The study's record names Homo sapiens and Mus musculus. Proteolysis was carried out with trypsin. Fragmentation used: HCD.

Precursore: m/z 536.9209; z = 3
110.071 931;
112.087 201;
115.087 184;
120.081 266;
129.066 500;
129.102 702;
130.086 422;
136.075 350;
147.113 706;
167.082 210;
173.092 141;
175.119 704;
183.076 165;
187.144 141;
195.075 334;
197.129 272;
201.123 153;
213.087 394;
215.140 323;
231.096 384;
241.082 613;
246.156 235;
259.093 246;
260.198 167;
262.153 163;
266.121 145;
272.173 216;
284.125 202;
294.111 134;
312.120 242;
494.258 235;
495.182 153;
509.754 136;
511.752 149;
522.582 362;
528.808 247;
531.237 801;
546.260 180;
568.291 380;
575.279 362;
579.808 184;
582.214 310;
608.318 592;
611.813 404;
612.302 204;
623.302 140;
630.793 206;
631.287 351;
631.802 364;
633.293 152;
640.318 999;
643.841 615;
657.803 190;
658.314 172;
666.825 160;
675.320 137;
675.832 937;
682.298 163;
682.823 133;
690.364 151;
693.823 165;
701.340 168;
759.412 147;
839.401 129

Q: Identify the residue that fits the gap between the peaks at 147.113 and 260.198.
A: Subtraction gives 113.085, which matches the residue mass of leucine or isoleucine (L/I) (113.084).

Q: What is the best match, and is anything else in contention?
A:
1) EEAGSLRNEESM[Oxidation]LK | 99%

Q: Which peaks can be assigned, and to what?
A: Imm-R-17 (112.09), y1-18 (129.10), y1-17 (130.09), y1 (147.11), a2 (231.10), b2-18 (241.08), b2 (259.09), y2 (260.20), b3-18 (312.12), y4 (494.26), y8(2+) (511.75), precursor-17(3+) (531.24), y9(2+) (568.29), y10-64(2+) (579.81), y11-64(2+) (608.32), y10(2+) (611.81), y5 (623.30), y11-17(2+) (631.80), y11(2+) (640.32), y12-64(2+) (643.84), y12-18(2+) (666.83), y12(2+) (675.83), b8-18 (839.40)

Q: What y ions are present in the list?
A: y1, y2, y4, y5, y8, y9, y10, y11 and y12.

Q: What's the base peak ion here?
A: The signal at m/z 640.318 is annotated y11(2+): the last 11 residues (GSLRNEESMLK), charge 2+.